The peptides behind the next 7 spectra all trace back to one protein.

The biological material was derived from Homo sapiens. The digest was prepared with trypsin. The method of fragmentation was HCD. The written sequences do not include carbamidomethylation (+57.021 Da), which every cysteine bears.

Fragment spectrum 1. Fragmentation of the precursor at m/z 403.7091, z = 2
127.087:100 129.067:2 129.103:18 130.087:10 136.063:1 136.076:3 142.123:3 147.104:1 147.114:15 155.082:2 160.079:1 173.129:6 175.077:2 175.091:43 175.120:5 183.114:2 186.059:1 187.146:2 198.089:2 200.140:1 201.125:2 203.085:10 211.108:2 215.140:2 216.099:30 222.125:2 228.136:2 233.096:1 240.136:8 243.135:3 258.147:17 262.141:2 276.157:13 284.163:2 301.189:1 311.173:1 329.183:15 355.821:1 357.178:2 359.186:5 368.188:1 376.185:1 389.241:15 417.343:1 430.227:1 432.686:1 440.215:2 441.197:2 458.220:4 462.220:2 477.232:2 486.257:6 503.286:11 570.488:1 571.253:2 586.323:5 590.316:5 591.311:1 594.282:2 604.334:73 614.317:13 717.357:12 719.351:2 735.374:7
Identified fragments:
147.114,y1 +K
276.157,y2 +E
389.241,y3 +L
503.286,y4 +N
604.334,y5 +T
735.374,y6 +M
368.188,y6++
203.085,b2 +AM
129.103,y1-H2O
130.087,y1-NH3
258.147,y2-H2O
486.257,y4-NH3
586.323,y5-H2O
717.357,y6-H2O
359.186,y6-H2O++
175.091,a2
198.089,internal-TN-H2O
200.140,internal-NL-CO
215.140,internal-LE-CO
216.099,internal-TN
228.136,internal-NL
233.096,internal-MT
243.135,internal-LE
311.173,internal-TNL-H2O
329.183,internal-TNL
357.178,internal-NLE
Plausible peptides:
* AMTNLEK (99%)

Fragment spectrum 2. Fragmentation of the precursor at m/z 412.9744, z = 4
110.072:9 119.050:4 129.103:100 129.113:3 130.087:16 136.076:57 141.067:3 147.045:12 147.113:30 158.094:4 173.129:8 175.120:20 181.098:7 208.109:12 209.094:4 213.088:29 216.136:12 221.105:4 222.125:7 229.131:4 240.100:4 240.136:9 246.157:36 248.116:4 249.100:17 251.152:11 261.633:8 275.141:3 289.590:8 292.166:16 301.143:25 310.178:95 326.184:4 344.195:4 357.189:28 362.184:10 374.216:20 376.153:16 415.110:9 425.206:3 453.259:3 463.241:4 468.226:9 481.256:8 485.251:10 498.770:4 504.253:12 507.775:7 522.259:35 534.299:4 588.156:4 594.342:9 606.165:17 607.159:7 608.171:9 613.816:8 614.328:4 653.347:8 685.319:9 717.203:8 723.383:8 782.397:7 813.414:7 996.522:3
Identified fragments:
147.113,y1 +K
310.178,y2 +Y
425.206,y3 +D
522.259,y4 +P
261.633,y4++
685.319,y5 +Y
813.414,y6 +K
594.342,b5
129.103,y1-H2O
130.087,y1-NH3
292.166,y2-H2O
504.253,y4-H2O
173.129,a2
326.184,internal-SKQ-H2O
344.195,internal-SKQ
376.153,internal-YPD
481.256,internal-SKQH
534.299,internal-LEKY
110.072,imm H
136.076,imm Y
Plausible peptides:
* LSKQHLEKYPDYK (99%)

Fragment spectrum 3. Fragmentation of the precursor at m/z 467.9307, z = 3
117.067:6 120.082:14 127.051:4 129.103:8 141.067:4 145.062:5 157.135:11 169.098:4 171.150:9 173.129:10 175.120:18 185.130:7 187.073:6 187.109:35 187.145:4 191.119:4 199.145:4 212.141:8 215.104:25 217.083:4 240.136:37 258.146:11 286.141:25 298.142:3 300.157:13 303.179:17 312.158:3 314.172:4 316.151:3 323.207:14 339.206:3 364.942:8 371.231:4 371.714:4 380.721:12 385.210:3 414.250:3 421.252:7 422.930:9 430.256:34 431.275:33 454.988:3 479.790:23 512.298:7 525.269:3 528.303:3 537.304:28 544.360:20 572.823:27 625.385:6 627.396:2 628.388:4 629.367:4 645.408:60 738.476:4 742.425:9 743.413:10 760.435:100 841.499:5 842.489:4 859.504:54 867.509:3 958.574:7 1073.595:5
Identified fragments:
175.120,y1 +R
303.179,y2 +Q
431.275,y3 +K
544.360,y4 +L
645.408,y5 +T
323.207,y5++
760.435,y6 +D
380.721,y6++
859.504,y7 +V
430.256,y7++
958.574,y8 +V
479.790,y8++
1073.595,y9 +D
537.304,y9++
572.823,y10++ +A
629.367,y11++ +L
145.062,b2 +GS
258.146,b3 +L
414.250,y3-NH3
627.396,y5-H2O
742.425,y6-H2O
743.413,y6-NH3
371.714,y6-H2O++
841.499,y7-H2O
421.252,y7-H2O++
528.303,y9-H2O++
127.051,b2-H2O
240.136,b3-H2O
525.269,b6-H2O
117.067,a2
157.135,internal-LA-CO
171.150,internal-VV-CO
185.130,internal-LA
187.073,internal-AD
187.109,internal-DV-CO
199.145,internal-VV
215.104,internal-DV
217.083,internal-DT
286.141,internal-ADV
298.142,internal-VDT-H2O
300.157,internal-LAD
314.172,internal-DVV
316.151,internal-VDT
385.210,internal-ADVV
Plausible peptides:
* GSLADVVDTLKQR (99%)

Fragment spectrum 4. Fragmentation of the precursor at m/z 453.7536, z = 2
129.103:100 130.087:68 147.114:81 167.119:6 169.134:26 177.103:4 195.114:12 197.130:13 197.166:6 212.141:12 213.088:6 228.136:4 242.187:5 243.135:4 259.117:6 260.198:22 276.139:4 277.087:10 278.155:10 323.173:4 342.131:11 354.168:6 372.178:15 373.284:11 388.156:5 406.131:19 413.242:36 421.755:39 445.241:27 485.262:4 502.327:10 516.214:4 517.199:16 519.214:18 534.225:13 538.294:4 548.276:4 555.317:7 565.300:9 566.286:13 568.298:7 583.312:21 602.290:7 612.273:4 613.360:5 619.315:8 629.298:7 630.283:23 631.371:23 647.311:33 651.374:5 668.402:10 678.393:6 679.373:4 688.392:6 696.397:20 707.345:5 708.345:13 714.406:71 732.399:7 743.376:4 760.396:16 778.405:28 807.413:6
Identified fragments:
147.114,y1 +K
260.198,y2 +I
373.284,y3 +L
502.327,y4 +E
631.371,y5 +E
778.405,y6 +M(ox)
276.139,b2 +KM(ox)
534.225,b4 +EE
647.311,b5 +L
760.396,b6 +I
129.103,y1-H2O
130.087,y1-NH3
242.187,y2-H2O
613.360,y5-H2O
714.406,y6-CH4SO
212.141,b2-CH4SO
388.156,b3-NH3
516.214,b4-H2O
517.199,b4-NH3
583.312,b5-CH4SO
629.298,b5-H2O
630.283,b5-NH3
696.397,b6-CH4SO
743.376,b6-NH3
619.315,a5
732.399,a6
421.755,prec-CH4SO++
445.241,prec-NH3++
354.168,internal-EEL-H2O
372.178,internal-EEL
406.131,internal-M(ox)EE
485.262,internal-EELI
519.214,internal-M(ox)EEL
Plausible peptides:
* KM(ox)EELIK (99%)

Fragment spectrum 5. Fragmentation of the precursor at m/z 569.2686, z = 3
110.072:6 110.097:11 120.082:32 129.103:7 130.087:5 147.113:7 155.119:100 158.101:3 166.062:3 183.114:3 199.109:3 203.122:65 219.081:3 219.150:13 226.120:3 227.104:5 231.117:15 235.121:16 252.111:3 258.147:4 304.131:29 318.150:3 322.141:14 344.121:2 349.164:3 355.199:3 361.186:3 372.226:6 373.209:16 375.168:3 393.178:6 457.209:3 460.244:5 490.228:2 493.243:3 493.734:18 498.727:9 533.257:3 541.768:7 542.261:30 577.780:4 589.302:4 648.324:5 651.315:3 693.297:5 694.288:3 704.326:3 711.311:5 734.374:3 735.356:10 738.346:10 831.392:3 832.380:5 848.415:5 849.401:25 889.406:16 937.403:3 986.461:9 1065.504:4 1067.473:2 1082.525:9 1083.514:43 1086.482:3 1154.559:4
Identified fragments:
147.113,y1 +K
373.209,y3 +PQ(deam)
460.244,y4 +S
648.324,y6 +ST
735.356,y7 +S
849.401,y8 +N
986.461,y9 +H
493.734,y9++
1083.514,y10 +P
542.261,y10++
1154.559,y11 +A
577.780,y11++
651.315,y12++ +F
738.346,y14++ +SS
231.117,b2 +VM
318.150,b3 +S
129.103,y1-H2O
130.087,y1-NH3
258.147,y2-H2O
355.199,y3-H2O
831.392,y8-H2O
832.380,y8-NH3
1065.504,y10-H2O
533.257,y10-H2O++
203.122,a2
199.109,internal-PQ(deam)-CO
219.081,internal-MS
227.104,internal-PQ(deam)
235.121,internal-PH
252.111,internal-HN
304.131,internal-SSF-H2O
322.141,internal-SSF
349.164,internal-PHN
393.178,internal-SSFA
110.072,imm H
120.082,imm F
Plausible peptides:
* VMSSFAPHNSSTSPQ(deam)K (99%)

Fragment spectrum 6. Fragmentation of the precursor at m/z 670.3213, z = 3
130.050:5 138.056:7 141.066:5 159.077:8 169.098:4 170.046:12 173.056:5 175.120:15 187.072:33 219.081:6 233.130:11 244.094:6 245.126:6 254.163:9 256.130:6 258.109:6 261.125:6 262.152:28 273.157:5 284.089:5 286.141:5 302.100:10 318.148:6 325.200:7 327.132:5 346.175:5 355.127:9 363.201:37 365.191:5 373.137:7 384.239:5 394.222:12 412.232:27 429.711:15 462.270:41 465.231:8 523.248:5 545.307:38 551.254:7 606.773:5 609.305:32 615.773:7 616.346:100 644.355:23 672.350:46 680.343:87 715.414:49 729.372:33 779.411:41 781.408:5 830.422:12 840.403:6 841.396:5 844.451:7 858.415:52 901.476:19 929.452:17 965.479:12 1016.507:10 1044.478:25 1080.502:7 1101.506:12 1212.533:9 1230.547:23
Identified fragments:
175.120,y1 +R
262.152,y2 +S
363.201,y3 +T
462.270,y4 +V
609.305,y5 +M(ox)
680.343,y6 +A
779.411,y7 +V
965.479,y9 +GE
1080.502,y10 +D
254.163,b2 +RP
325.200,b3 +A
412.232,b4 +S
672.350,b6 +PY
729.372,b7 +G
365.191,b7++
858.415,b8 +E
429.711,b8++
929.452,b9 +A
465.231,b9++
1044.478,b10 +D
1101.506,b11 +G
551.254,b11++
1230.547,b12 +E
615.773,b12++
245.126,y2-NH3
346.175,y3-NH3
545.307,y5-CH4SO
616.346,y6-CH4SO
715.414,y7-CH4SO
844.451,y8-CH4SO
901.476,y9-CH4SO
1016.507,y10-CH4SO
394.222,b4-H2O
840.403,b8-H2O
841.396,b8-NH3
1212.533,b12-H2O
606.773,b12-H2O++
384.239,a4
644.355,a6
830.422,a8
141.066,internal-AS-H2O
159.077,internal-AS
169.098,internal-PA
173.056,internal-DG
187.072,internal-GE
219.081,internal-AM(ox)
233.130,internal-PY-CO
244.094,internal-ADG
256.130,internal-PAS
258.109,internal-GEA
261.125,internal-PY
284.089,internal-DGE-H2O
286.141,internal-GEV
302.100,internal-DGE
318.148,internal-PYG
373.137,internal-GEAD
Plausible peptides:
* RPASPYGEADGEVAM(ox)VTSR (99%)

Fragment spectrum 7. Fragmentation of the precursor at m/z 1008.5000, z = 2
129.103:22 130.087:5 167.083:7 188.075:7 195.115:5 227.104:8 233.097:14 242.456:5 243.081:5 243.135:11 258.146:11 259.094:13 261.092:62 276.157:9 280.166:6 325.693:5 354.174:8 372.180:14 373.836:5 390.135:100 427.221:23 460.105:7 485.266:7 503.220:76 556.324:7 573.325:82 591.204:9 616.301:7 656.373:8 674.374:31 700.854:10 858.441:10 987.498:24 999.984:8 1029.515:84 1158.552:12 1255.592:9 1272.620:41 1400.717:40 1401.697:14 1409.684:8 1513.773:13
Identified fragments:
276.157,y2 +EK
573.325,y5 +PSI
674.374,y6 +T
1029.515,y9 +PEE
1158.552,y10 +E
1272.620,y11 +N
1400.717,y12 +K
700.854,y12++
1513.773,y13 +I
261.092,b2 +ME
390.135,b3 +E
503.220,b4 +L
616.301,b5 +I
858.441,b7 +KN
987.498,b8 +E
129.103,y1-H2O
130.087,y1-NH3
258.146,y2-H2O
656.373,y6-H2O
1255.592,y11-NH3
243.081,b2-H2O
233.097,a2
999.984,prec-NH3++
227.104,internal-EP
243.135,internal-EL
259.094,internal-EE
372.180,internal-EEL
427.221,internal-PSIE
485.266,internal-EELI
Plausible peptides:
* MEELIKNEPEETPSIEK (99%)

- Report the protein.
  Transcription factor SOX-5 (SOX5, P35711).

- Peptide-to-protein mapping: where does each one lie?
  RPASPYGEADGEVAMVTSR (18-36), VMSSFAPHNSSTSPQK (97-112), GSLADVVDTLKQR (137-149), KMEELIK (150-156), MEELIKNEPEETPSIEK (151-167), AMTNLEK (596-602), LSKQHLEKYPDYK (612-624).

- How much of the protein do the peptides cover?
  86 of 763 residues covered (11%).